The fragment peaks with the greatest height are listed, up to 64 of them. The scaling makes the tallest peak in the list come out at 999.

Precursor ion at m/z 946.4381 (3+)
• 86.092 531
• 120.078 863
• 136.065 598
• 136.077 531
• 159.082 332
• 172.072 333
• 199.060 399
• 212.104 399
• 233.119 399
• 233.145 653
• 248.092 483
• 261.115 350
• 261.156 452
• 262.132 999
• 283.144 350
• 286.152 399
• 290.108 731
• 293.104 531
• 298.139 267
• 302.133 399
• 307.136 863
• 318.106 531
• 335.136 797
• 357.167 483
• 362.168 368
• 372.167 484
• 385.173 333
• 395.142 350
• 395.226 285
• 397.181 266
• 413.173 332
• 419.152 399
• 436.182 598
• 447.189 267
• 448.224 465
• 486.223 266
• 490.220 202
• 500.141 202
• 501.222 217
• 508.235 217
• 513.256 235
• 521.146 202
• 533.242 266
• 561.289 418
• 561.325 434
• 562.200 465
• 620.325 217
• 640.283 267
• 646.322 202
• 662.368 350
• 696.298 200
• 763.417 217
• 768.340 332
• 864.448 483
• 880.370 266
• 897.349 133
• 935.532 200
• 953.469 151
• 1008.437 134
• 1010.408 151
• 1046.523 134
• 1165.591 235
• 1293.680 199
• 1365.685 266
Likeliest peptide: (+57.02)-NYTPYEGDESFLAGATEATTTLWDK
Chance of being right: 40%
Other candidates: -
Fragment annotation: 120.08 -> Imm-F, 307.14 -> a2+, 335.14 -> b2+, 436.18 -> b3+, 136.08 -> Imm-Y, 318.11 -> b2-NH3+, 864.45 -> y7+, 448.22 -> y3+, 302.13 -> int ATE, 419.15 -> b3-NH3+, 172.07 -> b1+, 447.19 -> int PYEG, 533.24 -> b4+, 1165.59 -> y10+, 696.30 -> b5+, 1046.52 -> y9-H2O+

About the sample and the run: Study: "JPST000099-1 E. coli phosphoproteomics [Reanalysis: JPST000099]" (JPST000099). Sample from Escherichia coli. Recorded for this sample: extract: phosphopeptide enrichment. Protein digestion was performed with trypsin. Acquired on TripleTOF 5600.